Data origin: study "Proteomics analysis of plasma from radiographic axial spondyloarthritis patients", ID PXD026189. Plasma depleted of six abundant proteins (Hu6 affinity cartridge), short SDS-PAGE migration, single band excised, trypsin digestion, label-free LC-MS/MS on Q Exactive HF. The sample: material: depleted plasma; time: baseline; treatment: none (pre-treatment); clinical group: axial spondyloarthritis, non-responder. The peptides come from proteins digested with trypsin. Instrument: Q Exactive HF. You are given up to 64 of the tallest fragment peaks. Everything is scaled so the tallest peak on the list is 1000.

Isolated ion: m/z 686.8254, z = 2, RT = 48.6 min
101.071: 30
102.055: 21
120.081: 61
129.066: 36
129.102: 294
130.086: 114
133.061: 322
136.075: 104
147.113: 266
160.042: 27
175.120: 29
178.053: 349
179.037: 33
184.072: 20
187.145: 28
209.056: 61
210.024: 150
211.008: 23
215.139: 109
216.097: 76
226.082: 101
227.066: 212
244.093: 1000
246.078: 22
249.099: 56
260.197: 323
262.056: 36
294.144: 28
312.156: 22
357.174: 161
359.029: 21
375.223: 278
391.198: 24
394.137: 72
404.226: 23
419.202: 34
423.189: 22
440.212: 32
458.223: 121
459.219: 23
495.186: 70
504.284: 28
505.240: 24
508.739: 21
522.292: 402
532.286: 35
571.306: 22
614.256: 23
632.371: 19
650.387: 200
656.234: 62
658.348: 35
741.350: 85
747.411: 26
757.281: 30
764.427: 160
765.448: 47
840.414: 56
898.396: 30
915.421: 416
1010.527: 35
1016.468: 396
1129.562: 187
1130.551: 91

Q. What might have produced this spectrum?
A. {"DQLTC(triox)NKFDLK": "very likely, 90%"}

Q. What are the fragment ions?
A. b2 at 244.093, y7 at 915.421, y4 at 522.292, y8 at 1016.468, y2 at 260.197, y1-H2O at 129.102, y3 at 375.223, y1 at 147.113, b2-NH3 at 227.066, y5 at 650.387, y9 at 1129.562, b3 at 357.174, y6 at 764.427, b4 at 458.223, y1-NH3 at 130.086, int. LT at 215.139, b2-H2O at 226.082, a2 at 216.097, int. C(triox)NK at 394.137, int. TC(triox)NK at 495.186, F immonium at 120.081, b4-H2O at 440.212, y7-NH3 at 898.396, Q immonium at 101.071, y4-H2O at 504.284, int. LT-CO at 187.145, int. NKFD at 505.240, int. KFD at 391.198, y8++ at 508.739, y5-H2O at 632.371

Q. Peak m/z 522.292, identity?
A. The ion observed at m/z 522.292 is y4. It represents the last 4 residues (FDLK), charge 1+.

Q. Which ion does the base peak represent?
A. You are looking at b2 at m/z 244.093, which corresponds to the first 2 residues (DQ), charge 1+.

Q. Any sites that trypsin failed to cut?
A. Number missed: 1, directly after K7.